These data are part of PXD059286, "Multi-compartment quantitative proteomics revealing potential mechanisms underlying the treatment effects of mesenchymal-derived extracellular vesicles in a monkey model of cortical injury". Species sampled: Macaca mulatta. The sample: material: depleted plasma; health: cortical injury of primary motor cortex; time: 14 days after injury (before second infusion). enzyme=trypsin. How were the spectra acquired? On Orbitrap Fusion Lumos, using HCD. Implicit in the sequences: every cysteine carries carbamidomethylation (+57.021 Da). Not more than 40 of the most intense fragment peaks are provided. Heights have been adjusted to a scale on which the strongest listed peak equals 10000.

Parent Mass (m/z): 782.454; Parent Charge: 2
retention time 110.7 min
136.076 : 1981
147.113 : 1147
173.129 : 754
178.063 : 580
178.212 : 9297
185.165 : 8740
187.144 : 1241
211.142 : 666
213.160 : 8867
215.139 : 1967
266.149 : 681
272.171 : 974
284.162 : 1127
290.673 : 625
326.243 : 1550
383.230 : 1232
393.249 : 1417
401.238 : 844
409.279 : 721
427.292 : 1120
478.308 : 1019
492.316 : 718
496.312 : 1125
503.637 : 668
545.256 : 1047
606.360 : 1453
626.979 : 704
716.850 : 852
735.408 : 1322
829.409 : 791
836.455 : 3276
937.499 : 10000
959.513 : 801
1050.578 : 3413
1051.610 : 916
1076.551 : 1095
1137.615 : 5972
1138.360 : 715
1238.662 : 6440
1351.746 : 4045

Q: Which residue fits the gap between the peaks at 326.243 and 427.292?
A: The step is 101.049; threonine (T) has residue mass 101.048 and matches it.

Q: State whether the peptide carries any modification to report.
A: None.

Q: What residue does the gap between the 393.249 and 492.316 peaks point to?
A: A gap of 99.067 fits valine (V), residue mass 99.068.

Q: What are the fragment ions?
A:
147.113	y1
185.165	a2
187.144	IT-CO internal
213.160	b2
215.139	IT internal
326.243	b3
393.249	y3
409.279	b4-H2O
427.292	b4
492.316	y4
496.312	b5-H2O
606.360	y5
735.408	y6
836.455	y7
937.499	y8
1050.578	y9
1137.615	y10
1238.662	y11
1351.746	y12

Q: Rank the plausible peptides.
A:
- VIITSITTENVFVK: 99%

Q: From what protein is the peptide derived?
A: Complement C5 (C5, F7GHV1), residues 1563 to 1576; number of other genes with the same peptide: 1.